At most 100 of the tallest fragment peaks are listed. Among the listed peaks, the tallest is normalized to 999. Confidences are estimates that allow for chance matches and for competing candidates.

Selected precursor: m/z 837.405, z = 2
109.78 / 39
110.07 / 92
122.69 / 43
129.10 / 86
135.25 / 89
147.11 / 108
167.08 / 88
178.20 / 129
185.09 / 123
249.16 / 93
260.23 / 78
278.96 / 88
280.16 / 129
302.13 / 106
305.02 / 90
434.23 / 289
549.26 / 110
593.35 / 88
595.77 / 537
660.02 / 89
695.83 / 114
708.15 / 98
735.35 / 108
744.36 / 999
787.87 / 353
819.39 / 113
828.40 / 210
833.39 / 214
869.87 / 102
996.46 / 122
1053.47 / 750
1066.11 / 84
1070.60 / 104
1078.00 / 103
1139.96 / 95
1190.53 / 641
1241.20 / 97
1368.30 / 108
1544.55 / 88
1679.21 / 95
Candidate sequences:
1) VSPSIHGYHFDTASR (prob. 0.99)
Elemental formula: C74H108N22O23
Observed mass: 1672.795 Da
Residues the ladder does not order: S4-I5, H9-F10, T12-R15
Annotation: 744.36 is y13^2+; 1053.47 is y9; 1190.53 is y10; 595.77 is y10^2+; 787.87 is y14^2+; 434.23 is y4; 833.39 is y7; 828.40 is precursor-H2O^2+; 185.09 is SP internal; 996.46 is y8; 695.83 is y12^2+; 549.26 is y5; 735.35 is y13-H2O^2+; 110.07 is immonium H; 167.08 is SP-H2O internal

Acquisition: Conditions of this sample: run type: standard. The experiment used HCD for fragmentation. Sample: chemically synthesised peptides.